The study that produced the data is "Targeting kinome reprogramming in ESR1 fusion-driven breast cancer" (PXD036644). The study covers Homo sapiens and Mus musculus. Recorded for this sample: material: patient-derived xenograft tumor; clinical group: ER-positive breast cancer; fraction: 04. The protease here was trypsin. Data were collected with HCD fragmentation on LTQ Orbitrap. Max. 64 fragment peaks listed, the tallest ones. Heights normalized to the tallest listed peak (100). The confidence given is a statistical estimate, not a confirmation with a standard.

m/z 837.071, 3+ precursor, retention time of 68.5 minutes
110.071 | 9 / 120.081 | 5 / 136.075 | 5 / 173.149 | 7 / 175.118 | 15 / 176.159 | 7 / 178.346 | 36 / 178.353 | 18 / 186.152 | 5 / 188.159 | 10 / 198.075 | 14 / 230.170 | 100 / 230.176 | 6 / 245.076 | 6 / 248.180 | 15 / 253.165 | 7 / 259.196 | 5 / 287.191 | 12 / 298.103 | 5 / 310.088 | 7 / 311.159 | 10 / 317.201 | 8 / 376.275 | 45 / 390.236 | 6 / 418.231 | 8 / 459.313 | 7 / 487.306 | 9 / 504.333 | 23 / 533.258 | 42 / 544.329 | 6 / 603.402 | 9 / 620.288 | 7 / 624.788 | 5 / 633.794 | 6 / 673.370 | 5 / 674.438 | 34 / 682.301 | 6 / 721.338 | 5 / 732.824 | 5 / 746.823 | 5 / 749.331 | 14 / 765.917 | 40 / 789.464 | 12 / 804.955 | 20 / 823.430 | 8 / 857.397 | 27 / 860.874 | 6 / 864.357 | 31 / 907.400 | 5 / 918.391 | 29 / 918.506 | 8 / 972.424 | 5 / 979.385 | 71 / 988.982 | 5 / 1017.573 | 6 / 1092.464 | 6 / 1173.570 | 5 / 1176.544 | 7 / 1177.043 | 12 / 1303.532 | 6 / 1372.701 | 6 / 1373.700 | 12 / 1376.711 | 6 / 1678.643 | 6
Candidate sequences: {"[TMT6plex]-GMDSEDDLRDEVEDAVQK[TMT6plex]": "99%"}
PTMs: a TMT 6/10/11-plex tag on the N-terminus and a TMT 6/10/11-plex tag on K18
Calculated mass: 2508.2056 Da
Share of listed intensity explained: 63%
Source protein: OTU domain-containing protein 3 (OTUD3, Q5T2D3)
Position in protein: 221-238
Organism: Homo sapiens
Measured neutral mass: 2508.191 Da
Order taken from the database: none
Identified fragments:
110.071 | 9 unknown / 120.081 | 5 unknown / 136.075 | 5 unknown / 173.149 | 7 unknown / 175.118 | 15 unknown / 176.159 | 7 unknown / 178.346 | 36 unknown / 178.353 | 18 unknown / 186.152 | 5 unknown / 188.159 | 10 unknown / 198.075 | 14 unknown / 230.170 | 100 whole tag / 230.176 | 6 unknown / 245.076 | 6 int(ED) / 248.180 | 15 unknown / 253.165 | 7 unknown / 259.196 | 5 a(1) / 287.191 | 12 b(1) / 298.103 | 5 unknown / 310.088 | 7 unknown / 311.159 | 10 unknown / 317.201 | 8 unknown / 376.275 | 45 y(1) / 390.236 | 6 a(2) / 418.231 | 8 b(2) / 459.313 | 7 unknown / 487.306 | 9 y(2)-17 / 504.333 | 23 y(2) / 533.258 | 42 b(3) / 544.329 | 6 unknown / 603.402 | 9 y(3) / 620.288 | 7 b(4) / 624.788 | 5 b(9)^2 / 633.794 | 6 unknown / 673.370 | 5 unknown / 674.438 | 34 y(4) / 682.301 | 6 b(10)^2 / 721.338 | 5 a(5) / 732.824 | 5 unknown / 746.823 | 5 b(11)^2 / 749.331 | 14 b(5) / 765.917 | 40 y(11)^2 / 789.464 | 12 y(5) / 804.955 | 20 unknown / 823.430 | 8 y(12)^2 / 857.397 | 27 unknown / 860.874 | 6 b(13)^2 / 864.357 | 31 b(6) / 907.400 | 5 unknown / 918.391 | 29 b(14)^2 / 918.506 | 8 y(6) / 972.424 | 5 unknown / 979.385 | 71 b(7) / 988.982 | 5 y(15)^2 / 1017.573 | 6 y(7) / 1092.464 | 6 b(8) / 1173.570 | 5 unknown / 1176.544 | 7 unknown / 1177.043 | 12 unknown / 1303.532 | 6 unknown / 1372.701 | 6 unknown / 1373.700 | 12 unknown / 1376.711 | 6 unknown / 1678.643 | 6 unknown